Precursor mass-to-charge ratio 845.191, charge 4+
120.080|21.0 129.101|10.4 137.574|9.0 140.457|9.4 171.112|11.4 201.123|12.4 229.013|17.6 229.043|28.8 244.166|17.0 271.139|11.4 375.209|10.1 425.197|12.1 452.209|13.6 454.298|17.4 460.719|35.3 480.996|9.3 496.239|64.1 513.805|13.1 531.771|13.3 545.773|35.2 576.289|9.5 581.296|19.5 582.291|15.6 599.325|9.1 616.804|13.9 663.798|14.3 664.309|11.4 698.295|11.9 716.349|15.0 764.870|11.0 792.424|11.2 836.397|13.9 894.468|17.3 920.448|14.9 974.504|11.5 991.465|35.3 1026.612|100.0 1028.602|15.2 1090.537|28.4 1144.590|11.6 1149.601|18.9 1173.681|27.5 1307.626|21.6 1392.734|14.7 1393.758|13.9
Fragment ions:
y10 1026.612
b10++ 496.239
b10 991.465
b9++ 460.719
b11++ 545.773
b11 1090.537
y11 1173.681
imm. F 120.080
b12++ 581.296
y4 454.298
y18-NH3++ 894.468
y2 244.166
b15++ 716.349
b9 920.448
b13++ 616.804
b9-NH3++ 452.209
y10++ 513.805
internal TV 201.123
b8++ 425.197
internal AV 171.112
b3 271.139
y1-H2O 129.101
Proposed sequence: AAQHQANQAAVAAQAAAAAATVM[Oxidation]AFPPGALHPLPK
Assignment confidence: 90%
Elemental formula: C149H237N45O43S; Calculated monoisotopic mass: 3376.7463 Da; Explained intensity: 64%; Observed mass: 3376.735 Da; Order not shown by the fragments: A1-Q3, H4-Q8, Q14-A15, A16-A24, P26-H31, P32-L33, P34-K35

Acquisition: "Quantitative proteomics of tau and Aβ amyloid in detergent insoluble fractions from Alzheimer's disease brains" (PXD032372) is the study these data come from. Sample organism: Homo sapiens. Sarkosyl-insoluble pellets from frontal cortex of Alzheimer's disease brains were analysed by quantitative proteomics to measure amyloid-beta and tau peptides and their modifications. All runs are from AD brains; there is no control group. Conditions of this sample: material: frontal cortex; clinical group: Alzheimer's disease. Digestion enzyme: trypsin. Data were collected with HCD fragmentation on Orbitrap Eclipse.